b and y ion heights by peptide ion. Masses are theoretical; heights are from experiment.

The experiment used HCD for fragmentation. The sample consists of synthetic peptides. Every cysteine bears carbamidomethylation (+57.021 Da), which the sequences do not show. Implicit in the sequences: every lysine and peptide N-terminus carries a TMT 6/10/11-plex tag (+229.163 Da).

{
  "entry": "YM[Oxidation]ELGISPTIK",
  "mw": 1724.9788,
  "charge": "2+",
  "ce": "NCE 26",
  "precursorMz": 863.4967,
  "msms": [[376.276,100,"y1"],[393.234,33,"b1"],[489.360,17,"y2"],[669.312,33,"b3"],[687.460,83,"y4"],[774.492,100,"y5"],[782.396,33,"b4"],[839.417,17,"b5"],[944.598,67,"y7"],[952.501,50,"b6"],[1039.533,33,"b7"],[1057.682,33,"y8"]]
}

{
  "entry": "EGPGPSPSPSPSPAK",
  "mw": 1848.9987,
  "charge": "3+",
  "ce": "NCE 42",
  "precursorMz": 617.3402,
  "msms": [[272.686,62,"y3^2"],[316.202,7,"y4^2"],[359.213,22,"b1"],[364.729,6,"y5^2"],[376.276,53,"y1"],[416.234,27,"b2"],[447.313,40,"y2"],[513.287,9,"b3"],[544.366,100,"y3"],[570.308,63,"b4"],[631.398,30,"y4"],[667.361,5,"b5"],[728.450,33,"y5"],[754.393,40,"b6"],[815.482,7,"y6"],[851.446,2,"b7"],[912.535,6,"y7"],[938.478,14,"b8"],[999.567,2,"y8"],[1122.563,3,"b10"]]
}

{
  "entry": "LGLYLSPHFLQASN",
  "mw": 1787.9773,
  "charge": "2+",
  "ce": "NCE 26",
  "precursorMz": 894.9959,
  "msms": [[291.130,5,"y3"],[343.254,5,"b1"],[419.188,14,"y4"],[513.360,6,"b3"],[532.273,5,"y5"],[555.829,23,"b8^2"],[629.363,31,"b9^2"],[676.423,6,"b4"],[679.341,7,"y6"],[685.905,43,"b10^2"],[749.935,100,"b11^2"],[785.453,92,"b12^2"],[789.507,10,"b5"],[828.969,53,"b13^2"],[876.539,27,"b6"],[913.453,12,"y8"],[1000.485,6,"y9"],[1110.651,13,"b8"],[1257.719,10,"b9"]]
}

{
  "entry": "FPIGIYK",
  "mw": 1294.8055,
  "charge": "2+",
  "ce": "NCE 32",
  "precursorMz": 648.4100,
  "msms": [[376.276,13,"y1"],[377.239,100,"b1"],[460.294,10,"y6^2"],[474.291,4,"b2"],[539.339,20,"y2"],[587.375,8,"b3"],[644.397,6,"b4"],[652.423,6,"y3"],[709.445,23,"y4"],[757.481,7,"b5"],[822.529,5,"y5"],[919.581,80,"y6"]]
}

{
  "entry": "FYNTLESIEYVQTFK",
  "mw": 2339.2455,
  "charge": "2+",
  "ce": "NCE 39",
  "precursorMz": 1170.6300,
  "msms": [[376.276,100,"y1"],[377.239,83,"b1"],[523.344,72,"y2"],[540.302,66,"b2"],[624.392,59,"y3"],[654.345,58,"b3"],[752.450,66,"y4"],[755.393,73,"b4"],[851.519,25,"y5"],[868.477,40,"b5"],[997.519,68,"b6"],[1014.582,35,"y6"],[1084.551,47,"b7"],[1143.625,24,"y7"],[1197.635,22,"b8"],[1326.678,39,"b9"],[1343.741,17,"y9"],[1472.783,9,"y10"],[1489.741,19,"b10"]]
}

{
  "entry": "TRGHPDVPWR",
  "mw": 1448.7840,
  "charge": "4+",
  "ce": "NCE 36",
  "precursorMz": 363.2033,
  "msms": [[175.119,58,"y1"],[227.805,8,"b4^3"],[229.629,14,"y3^2"],[244.163,11,"b2^2"],[260.156,1,"b5^3"],[272.674,15,"b3^2"],[298.498,23,"b6^3"],[331.218,3,"b1"],[341.203,100,"b4^2"],[361.198,40,"y2"],[389.730,11,"b5^2"],[447.243,74,"b6^2"],[458.251,77,"y3"],[487.319,5,"b2"],[544.340,20,"b3"],[557.319,18,"y4"],[672.346,11,"y5"],[681.399,6,"b4"]]
}

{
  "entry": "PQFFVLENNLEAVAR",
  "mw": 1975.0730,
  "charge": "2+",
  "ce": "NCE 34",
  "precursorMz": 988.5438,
  "msms": [[175.119,67,"y1"],[246.156,12,"y2"],[345.224,6,"y3"],[416.262,91,"y4"],[455.282,84,"b2"],[545.304,15,"y5"],[602.350,72,"b3"],[658.388,5,"y6"],[749.418,81,"b4"],[772.431,28,"y7"],[848.487,100,"b5"],[886.474,51,"y8"],[961.571,60,"b6"],[1015.517,36,"y9"],[1090.613,47,"b7"],[1128.601,50,"y10"],[1204.656,10,"b8"],[1227.669,40,"y11"],[1318.699,12,"b9"],[1374.738,38,"y12"],[1431.783,8,"b10"],[1521.806,18,"y13"],[1560.826,12,"b11"],[1631.863,7,"b12"],[1649.865,7,"y14"]]
}